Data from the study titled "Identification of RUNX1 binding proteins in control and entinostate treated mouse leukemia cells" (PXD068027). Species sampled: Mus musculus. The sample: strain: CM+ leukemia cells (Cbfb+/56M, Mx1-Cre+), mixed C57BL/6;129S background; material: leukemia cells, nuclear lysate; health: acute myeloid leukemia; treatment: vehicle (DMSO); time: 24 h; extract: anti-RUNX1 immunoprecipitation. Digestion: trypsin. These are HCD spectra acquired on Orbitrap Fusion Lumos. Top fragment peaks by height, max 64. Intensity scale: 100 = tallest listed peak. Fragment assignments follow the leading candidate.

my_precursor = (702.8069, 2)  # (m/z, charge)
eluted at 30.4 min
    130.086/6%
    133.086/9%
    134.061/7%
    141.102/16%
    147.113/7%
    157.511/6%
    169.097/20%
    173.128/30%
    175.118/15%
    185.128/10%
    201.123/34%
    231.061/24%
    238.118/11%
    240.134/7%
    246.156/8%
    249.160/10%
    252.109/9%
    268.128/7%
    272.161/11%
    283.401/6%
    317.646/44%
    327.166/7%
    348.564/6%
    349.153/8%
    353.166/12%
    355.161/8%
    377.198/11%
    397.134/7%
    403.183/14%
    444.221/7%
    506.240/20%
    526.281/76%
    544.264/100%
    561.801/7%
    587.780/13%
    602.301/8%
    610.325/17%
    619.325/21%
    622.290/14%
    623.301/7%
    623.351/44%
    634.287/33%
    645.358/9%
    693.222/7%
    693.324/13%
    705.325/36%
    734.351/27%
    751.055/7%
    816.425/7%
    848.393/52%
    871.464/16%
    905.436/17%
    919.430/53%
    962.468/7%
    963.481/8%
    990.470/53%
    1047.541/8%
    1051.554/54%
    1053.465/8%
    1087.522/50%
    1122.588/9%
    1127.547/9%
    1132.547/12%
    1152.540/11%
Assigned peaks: y1 175.118 | y2 246.156 | y3 377.198 | y4 506.240 | y5 619.325 | y6 734.351 | y7 848.393 | y8 919.430 | y9 990.470 | y10 1087.522 | y10 2+ 544.264 | y11 2+ 587.780 | b2 231.061 | y5-NH3 602.301 | b4-H2O 397.134 | int PAA 240.134 | int SPAA 327.166
Putative peptide: DDSPAANDLEMAR (confident, 99%)
Mods: none | Precursor mass error: +0.4 ppm | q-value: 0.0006 | Taxon: Mus musculus